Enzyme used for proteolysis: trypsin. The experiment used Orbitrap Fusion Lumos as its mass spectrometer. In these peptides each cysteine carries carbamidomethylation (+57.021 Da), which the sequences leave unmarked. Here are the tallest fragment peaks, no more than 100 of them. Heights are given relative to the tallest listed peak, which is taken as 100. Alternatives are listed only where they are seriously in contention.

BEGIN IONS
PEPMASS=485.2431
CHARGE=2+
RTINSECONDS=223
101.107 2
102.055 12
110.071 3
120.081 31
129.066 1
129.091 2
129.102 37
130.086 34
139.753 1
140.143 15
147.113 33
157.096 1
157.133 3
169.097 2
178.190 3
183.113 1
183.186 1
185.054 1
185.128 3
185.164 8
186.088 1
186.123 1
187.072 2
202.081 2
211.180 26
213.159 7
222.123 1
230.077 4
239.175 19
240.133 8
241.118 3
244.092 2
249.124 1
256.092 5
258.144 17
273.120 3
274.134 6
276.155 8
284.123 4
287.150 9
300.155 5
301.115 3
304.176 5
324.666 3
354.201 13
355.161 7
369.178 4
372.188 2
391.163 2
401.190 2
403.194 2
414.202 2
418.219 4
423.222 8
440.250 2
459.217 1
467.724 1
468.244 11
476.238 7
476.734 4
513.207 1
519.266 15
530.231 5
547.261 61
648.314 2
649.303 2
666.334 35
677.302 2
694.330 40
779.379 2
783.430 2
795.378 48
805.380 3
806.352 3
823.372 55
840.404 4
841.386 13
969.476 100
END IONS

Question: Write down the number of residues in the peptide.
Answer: Residues: 7.

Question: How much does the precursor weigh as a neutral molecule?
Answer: Take the m/z, subtract 1.00728, multiply what remains by 2, and you get 968.472 Da.

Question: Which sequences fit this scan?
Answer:
* FRNEFEK (high)

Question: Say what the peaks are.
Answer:
y1 147.113
y2 276.155
y3 423.222
b2 304.176
b3 418.219
b4 547.261
b4²⁺ 274.134
b5 694.330
b6 823.372
y1-H2O 129.102
y1-NH3 130.086
y2-H2O 258.144
y6-NH3 805.380
y6-NH3²⁺ 403.194
b2-NH3 287.150
b3-NH3 401.190
b4-NH3 530.231
b5-NH3 677.302
b6-NH3 806.352
a4 519.266
a5 666.334
a6 795.378
prec-H2O²⁺ 476.238
prec-NH3²⁺ 476.734
prec 969.476
internal NE 244.092
internal NEF 391.163
imm(K) 101.107
imm(E) 102.055
imm(F) 120.081

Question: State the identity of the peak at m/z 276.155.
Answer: m/z 276.155 is due to y2, that is, the last 2 residues (EK), charge 1+.

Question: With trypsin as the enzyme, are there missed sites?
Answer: Missed after R2; count 1.

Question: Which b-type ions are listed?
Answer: b2, b3, b4, b5 and b6.